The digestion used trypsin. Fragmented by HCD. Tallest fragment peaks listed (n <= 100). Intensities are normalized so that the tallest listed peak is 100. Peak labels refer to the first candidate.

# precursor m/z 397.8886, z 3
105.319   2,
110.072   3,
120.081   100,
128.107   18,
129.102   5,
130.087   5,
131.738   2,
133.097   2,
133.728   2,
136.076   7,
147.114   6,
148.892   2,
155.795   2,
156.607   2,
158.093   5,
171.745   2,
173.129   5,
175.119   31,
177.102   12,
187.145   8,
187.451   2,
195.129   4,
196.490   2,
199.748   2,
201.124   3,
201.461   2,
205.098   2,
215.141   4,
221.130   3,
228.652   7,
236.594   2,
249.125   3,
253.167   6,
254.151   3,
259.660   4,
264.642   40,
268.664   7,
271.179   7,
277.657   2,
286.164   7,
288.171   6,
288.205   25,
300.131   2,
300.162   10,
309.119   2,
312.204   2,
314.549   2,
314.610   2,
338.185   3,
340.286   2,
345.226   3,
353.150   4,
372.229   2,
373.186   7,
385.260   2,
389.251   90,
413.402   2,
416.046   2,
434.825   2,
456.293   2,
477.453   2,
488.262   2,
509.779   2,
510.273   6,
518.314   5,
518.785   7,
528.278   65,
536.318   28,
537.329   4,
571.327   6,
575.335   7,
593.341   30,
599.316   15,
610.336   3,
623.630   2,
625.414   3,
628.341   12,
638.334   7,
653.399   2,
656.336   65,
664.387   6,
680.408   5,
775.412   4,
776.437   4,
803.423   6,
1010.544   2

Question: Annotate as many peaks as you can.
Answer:
175.119  y1 +R
288.205  y2 +L
389.251  y3 +T
195.129  y3^2
536.318  y4 +F
268.664  y4^2
593.341  y5 +G
664.387  y6 +A
518.785  y9^2 +RTD
312.204  b2 +[Acetyl]-IR
156.607  b2^2
528.278  b4 +TD
264.642  b4^2
599.316  b5 +A
300.162  b5^2
656.336  b6 +G
158.093  y1-NH3
271.179  y2-NH3
372.229  y3-NH3
518.314  y4-H2O
259.660  y4-H2O^2
575.335  y5-H2O
288.171  y5-H2O^2
509.779  y9-H2O^2
510.273  b4-H2O
638.334  b6-H2O
128.107  a1
385.260  a3
628.341  a6
177.102  int GF-CO
187.145  int TL-CO
205.098  int GF
215.141  int TL
221.130  int FT-CO
249.125  int FT
373.186  int RTD
120.081  F immonium

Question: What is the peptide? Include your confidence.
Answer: [Acetyl]-IRTDAGFTLR [0.99]

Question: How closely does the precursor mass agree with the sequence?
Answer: Using the theoretical m/z of 397.8875, one obtains an error of +2.7 ppm.

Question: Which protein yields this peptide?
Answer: Vinculin (VCL, P18206), residues 1116 to 1125.